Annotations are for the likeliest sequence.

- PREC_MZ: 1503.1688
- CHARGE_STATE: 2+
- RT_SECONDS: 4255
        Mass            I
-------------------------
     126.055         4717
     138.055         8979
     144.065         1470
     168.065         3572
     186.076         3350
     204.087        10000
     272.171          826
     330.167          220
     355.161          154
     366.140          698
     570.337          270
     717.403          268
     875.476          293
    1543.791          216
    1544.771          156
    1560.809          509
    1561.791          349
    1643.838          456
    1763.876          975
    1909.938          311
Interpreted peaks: y(2)+ at 272.171, y(5)+ at 570.337, y(6)+ at 717.403, y(8)+ at 875.476, b(3)+ at 330.167, HexNAc fragment oxonium at 138.055, HexNAc fragment oxonium at 144.065, HexNAc-2H2O oxonium at 168.065, HexNAc-H2O oxonium at 186.076, HexNAc oxonium at 204.087, HexHexNAc oxonium at 366.140, Y0+ at 1560.809, Y1+ at 1763.876, Y1+Fuc+ at 1909.938
Ranked matches:
1. ITDIEN(HexNAc4Hex3Fuc1)GTFANIPR (90%)
Elemental formula: C124H201N23O62; Calculated mass: 3004.3282 Da; Explained intensity: 84%; Bonds covered: 5 of 13; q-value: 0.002; Protein: Asporin (Aspn, Q99MQ4); Location: 270-283; Taxon: Mus musculus; Observed mass: 3004.323 Da; Order not fixed by the main ion series: I1-D3, I4-N6, G7-T8, A10-I12, P13-R14

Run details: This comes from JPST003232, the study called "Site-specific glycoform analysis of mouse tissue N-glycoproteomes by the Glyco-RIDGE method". This sample is of Mus musculus origin. Sample conditions: material: stomach. Protease: trypsin. Instrument for these spectra: LTQ Orbitrap Velos.